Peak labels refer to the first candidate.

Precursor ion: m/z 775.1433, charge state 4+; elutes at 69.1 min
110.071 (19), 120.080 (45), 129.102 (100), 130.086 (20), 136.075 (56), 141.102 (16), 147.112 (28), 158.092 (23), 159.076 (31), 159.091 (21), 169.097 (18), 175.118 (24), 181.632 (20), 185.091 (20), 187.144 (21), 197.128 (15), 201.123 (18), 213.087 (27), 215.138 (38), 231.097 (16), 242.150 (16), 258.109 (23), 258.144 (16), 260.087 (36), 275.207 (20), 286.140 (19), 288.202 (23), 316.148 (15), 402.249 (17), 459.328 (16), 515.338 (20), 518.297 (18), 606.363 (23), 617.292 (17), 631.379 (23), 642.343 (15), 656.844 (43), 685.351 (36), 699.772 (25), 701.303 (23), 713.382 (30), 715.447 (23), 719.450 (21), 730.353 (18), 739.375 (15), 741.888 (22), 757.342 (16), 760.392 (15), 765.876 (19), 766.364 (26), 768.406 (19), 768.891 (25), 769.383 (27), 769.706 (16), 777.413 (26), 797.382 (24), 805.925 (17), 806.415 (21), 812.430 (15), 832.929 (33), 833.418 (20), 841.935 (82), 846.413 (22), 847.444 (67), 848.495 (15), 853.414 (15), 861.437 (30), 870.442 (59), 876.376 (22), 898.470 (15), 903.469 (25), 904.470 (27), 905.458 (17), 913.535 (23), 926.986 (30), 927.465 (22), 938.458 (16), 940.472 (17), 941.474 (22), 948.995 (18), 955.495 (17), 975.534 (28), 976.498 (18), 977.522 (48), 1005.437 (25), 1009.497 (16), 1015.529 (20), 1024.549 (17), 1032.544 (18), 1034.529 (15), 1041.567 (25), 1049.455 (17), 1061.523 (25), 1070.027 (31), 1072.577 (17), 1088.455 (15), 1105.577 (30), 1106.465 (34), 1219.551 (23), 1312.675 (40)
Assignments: imm(Y) 136.075 | y1-NH3 158.092 | y1 175.118 | y2 288.202 | y4 518.297 | y5 631.379 | b6-H2O 642.343 | y11 2+ 656.844 | y12 2+ 713.382 | y13-H2O 2+ 768.406 | y13-NH3 2+ 768.891 | y13 2+ 777.413 | y14-H2O 2+ 832.929 | y14-NH3 2+ 833.418 | y14 2+ 841.935 | b7 846.413 | y7 847.444 | y15 2+ 898.470 | y16 2+ 955.495 | y8 975.534 | y18-NH3 2+ 1061.523 | y18 2+ 1070.027 | y11 1312.675
Peptide call: SKELTTE[+57.0215]IDNNIEQISSYKSEITELR (prob. 45%) / [+57.0215]-SKELTTEIDNNIEQISSYKSEITELR (prob. 15%) / SKE[+57.0215]LTTEIDNNIEQISSYKSEITELR (prob. 10%)
Localization is not certain.

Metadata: The sample originates from Mus musculus. Conditions of this sample: material: keratinocytes; genotype: Cre-inducible TurboID-MAP3K1 transgenic. Digestion was done with trypsin. Tandem mass spectra were obtained on Orbitrap Eclipse by means of HCD fragmentation.